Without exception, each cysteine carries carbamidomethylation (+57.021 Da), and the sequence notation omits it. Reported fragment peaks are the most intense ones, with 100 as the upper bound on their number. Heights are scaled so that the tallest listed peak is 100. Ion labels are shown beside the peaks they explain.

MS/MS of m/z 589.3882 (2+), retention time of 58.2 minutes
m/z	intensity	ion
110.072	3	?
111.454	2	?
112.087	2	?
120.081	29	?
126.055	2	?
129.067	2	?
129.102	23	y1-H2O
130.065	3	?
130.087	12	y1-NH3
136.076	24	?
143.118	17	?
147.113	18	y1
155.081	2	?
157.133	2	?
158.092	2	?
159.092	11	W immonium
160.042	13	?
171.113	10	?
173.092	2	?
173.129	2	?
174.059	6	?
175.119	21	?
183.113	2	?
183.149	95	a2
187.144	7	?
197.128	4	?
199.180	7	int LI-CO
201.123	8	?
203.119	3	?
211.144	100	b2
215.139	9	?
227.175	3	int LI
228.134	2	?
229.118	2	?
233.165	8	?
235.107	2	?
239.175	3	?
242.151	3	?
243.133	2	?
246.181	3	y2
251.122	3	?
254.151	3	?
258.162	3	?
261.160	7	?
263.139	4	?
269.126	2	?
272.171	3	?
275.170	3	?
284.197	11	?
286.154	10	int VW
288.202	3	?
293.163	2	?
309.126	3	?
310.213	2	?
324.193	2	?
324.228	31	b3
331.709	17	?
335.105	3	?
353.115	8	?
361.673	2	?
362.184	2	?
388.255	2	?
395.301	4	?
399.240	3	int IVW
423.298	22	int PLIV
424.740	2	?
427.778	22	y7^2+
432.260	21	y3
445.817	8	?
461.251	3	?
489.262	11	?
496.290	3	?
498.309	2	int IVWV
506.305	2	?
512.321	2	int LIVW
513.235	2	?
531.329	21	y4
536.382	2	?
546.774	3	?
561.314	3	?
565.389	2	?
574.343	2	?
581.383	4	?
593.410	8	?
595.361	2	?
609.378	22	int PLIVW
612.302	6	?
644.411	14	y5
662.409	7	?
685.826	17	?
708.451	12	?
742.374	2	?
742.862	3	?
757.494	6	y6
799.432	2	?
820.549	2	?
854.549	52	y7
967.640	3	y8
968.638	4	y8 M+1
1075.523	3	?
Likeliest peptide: LPIPLIVWVK - near certain
PTMs: none
Chemical formula: C61H100N12O11
Matched intensity: 56%
Protein match: Tumor necrosis factor receptor superfamily member 6 (FAS, P25445)
Residues: 182-191
Protein's organism: Homo sapiens
Stretches of unproven order: L1-P2

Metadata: The sample under study is from Homo sapiens. Spectra were acquired by HCD fragmentation.